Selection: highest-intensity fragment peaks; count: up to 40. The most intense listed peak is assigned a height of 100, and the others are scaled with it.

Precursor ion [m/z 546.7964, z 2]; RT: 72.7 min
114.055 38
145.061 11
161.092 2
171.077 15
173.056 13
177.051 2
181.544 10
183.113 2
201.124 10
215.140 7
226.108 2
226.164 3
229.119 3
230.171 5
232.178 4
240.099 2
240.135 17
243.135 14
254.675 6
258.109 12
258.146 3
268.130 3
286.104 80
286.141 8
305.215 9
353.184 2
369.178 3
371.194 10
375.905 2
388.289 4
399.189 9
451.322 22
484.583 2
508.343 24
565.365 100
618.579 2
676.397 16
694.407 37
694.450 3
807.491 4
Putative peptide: [+42.0106]-AGDLEGGK[+304.2071]
Confidence in the match: 99%
Calculated monoisotopic mass: 1091.5783 Da
Precursor mass error: -0.1 ppm
Intensity explained: 85%
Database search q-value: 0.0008
From protein: COMM domain-containing protein 1 (Commd1, Q8K4M5)
Location: 2-9
Observed mass: 1091.578 Da
Order not shown by the fragments: none
Fragment assignments:
114.055 38 b1+
145.061 11 int GD-CO
161.092 2 none
171.077 15 b2+
173.056 13 int GD
177.051 2 none
181.544 10 none
183.113 2 none
201.124 10 int DL-CO
215.140 7 int LE-CO
226.108 2 none
226.164 3 none
229.119 3 int DL
230.171 5 none
232.178 4 none
240.099 2 none
240.135 17 none
243.135 14 int LE
254.675 6 none
258.109 12 a3+
258.146 3 none
268.130 3 none
286.104 80 b3+
286.141 8 int GDL
305.215 9 intact tag
353.184 2 none
369.178 3 none
371.194 10 a4+
375.905 2 none
388.289 4 none
399.189 9 b4+
451.322 22 y1+
484.583 2 none
508.343 24 y2+
565.365 100 y3+
618.579 2 none
676.397 16 y4-H2O+
694.407 37 y4+
694.450 3 none
807.491 4 y5+

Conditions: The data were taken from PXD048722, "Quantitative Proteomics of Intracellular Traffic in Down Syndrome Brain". The origin of the sample is Mus musculus. Sample details: strain: Ts65Dn x B6C3F1 offspring; material: cerebral cortex synaptic fraction; extract: Triton-insoluble synaptic fraction. The digest was prepared with trypsin. MS used: Orbitrap Fusion.